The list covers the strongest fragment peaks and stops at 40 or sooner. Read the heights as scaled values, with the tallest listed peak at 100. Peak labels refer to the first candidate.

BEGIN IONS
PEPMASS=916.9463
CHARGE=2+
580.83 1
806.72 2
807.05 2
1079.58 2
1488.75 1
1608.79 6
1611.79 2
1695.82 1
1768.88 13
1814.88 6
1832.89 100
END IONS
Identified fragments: y15 = 1608.79 | y16 +S = 1695.82 | prec = 1832.89
Candidates:
1) HSPM[+15.9949]VASSTLDIVM[+15.9949]ANK (0.60)
Observed mass: 1831.878 Da

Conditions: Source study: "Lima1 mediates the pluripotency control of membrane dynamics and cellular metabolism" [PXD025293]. Organism: Mus musculus. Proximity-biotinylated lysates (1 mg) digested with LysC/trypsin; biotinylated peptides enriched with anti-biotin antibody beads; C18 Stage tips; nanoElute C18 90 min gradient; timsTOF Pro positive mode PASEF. The sample: treatment: proximity-dependent biotinylation of Lima1 interactors; extract: anti-biotin antibody enrichment of biotinylated peptides. The enzyme used for digestion was trypsin. Instrument | timsTOF Pro. Peaks come from MaxQuant's processed lists, in which most multiply charged fragments are given as 1+.